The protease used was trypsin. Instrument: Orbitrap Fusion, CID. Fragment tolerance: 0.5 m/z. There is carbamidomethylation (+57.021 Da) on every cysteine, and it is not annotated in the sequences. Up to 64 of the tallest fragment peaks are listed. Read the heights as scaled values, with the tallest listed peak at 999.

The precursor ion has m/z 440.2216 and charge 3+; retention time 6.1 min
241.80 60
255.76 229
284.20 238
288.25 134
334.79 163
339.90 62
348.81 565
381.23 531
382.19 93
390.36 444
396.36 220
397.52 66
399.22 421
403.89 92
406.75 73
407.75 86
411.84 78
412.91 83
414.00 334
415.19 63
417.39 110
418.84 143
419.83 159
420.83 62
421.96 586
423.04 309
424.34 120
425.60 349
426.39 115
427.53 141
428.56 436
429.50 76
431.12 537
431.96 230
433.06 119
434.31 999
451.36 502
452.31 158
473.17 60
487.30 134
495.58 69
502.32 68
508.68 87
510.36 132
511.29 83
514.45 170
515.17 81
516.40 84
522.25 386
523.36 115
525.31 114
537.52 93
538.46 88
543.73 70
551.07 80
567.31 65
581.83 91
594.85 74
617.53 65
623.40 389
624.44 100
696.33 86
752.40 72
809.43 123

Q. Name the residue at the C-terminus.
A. Arginine (R).

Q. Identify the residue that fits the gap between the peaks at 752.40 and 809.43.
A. The difference is 57.03, which corresponds to glycine (G), residue mass 57.02.

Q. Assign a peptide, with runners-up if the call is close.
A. RSHEGETAYIR
Estimated confidence: 99%

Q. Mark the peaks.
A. [(255.76, "b4++"), (284.20, "b5++"), (288.25, "y2"), (348.81, "b6++"), (381.23, "b3"), (382.19, "b3 iso1"), (390.36, "b7-H2O++"), (399.22, "b7++"), (451.36, "y3"), (452.31, "y3 iso1"), (510.36, "b4"), (516.40, "b9++"), (522.25, "y4"), (523.36, "y4 iso1"), (567.31, "b5"), (581.83, "y10++"), (623.40, "y5"), (624.44, "y5 iso1"), (696.33, "b6"), (752.40, "y6"), (809.43, "y7")]